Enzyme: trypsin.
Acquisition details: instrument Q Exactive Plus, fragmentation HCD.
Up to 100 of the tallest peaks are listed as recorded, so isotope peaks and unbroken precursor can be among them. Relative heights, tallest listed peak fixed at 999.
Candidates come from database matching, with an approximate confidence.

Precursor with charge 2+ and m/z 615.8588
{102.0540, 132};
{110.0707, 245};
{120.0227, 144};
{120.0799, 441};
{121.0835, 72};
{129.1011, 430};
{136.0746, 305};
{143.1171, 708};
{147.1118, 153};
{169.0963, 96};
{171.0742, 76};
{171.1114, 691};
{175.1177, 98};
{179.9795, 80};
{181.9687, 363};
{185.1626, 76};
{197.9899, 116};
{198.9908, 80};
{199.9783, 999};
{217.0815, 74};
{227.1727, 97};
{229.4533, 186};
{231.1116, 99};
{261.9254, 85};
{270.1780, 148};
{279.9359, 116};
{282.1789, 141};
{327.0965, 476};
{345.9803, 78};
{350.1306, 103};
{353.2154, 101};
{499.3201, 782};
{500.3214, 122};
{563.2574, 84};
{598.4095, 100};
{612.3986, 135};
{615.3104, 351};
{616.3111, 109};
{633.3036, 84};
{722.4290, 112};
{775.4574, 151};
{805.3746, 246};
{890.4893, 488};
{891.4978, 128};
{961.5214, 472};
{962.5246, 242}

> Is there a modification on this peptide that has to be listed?
No, nothing to report.

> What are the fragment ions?
y1 147.1118
y5 499.3201
y6 612.3986
y7 775.4574
y8 890.4893
y9 961.5214
b2 171.1114
b3 270.1780
y1-18 129.1011
a2 143.1171
internal PA 169.0963
internal IPA 282.1789
internal ADY 350.1306
internal PALA 353.2154
imm. Y 136.0746
y5 M+1 500.3214
y8 M+1 891.4978
y9 M+1 962.5246

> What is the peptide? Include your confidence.
#1 GIVADYIPALAK | 99%

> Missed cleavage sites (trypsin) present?
No, none.